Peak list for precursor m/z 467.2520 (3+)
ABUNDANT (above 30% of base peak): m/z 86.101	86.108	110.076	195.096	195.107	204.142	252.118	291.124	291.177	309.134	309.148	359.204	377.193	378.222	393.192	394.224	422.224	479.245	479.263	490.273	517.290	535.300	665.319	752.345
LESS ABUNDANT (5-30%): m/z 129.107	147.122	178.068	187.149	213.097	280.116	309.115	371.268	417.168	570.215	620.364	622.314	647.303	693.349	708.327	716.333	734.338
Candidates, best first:
1. GHNILISGETSSGK - almost certain
PTMs: none
Elemental formula: C58H98N18O22
Theoretical neutral mass: 1398.7103 Da
Bond coverage: 9 of 13
Order not shown by the fragments: G1-H2, G8-E9, T10-S11, G13-K14
Assignments:
* 204.142 = y_2
* 291.177 = y_3
* 479.245 = y_5
* 665.319 = y_7
* 752.345 = y_8
* 195.096 = b_2
* 309.134 = b_3
* 422.224 = b_4
* 535.300 = b_5
* 129.107 = y_1-H2O
* 647.303 = y_7-H2O
* 734.338 = y_8-H2O
* 291.124 = b_3-H2O
* 517.290 = b_5-H2O
* 359.204 = b_7-H2O^2+
* 394.224 = a_4

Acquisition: Digested with trypsin.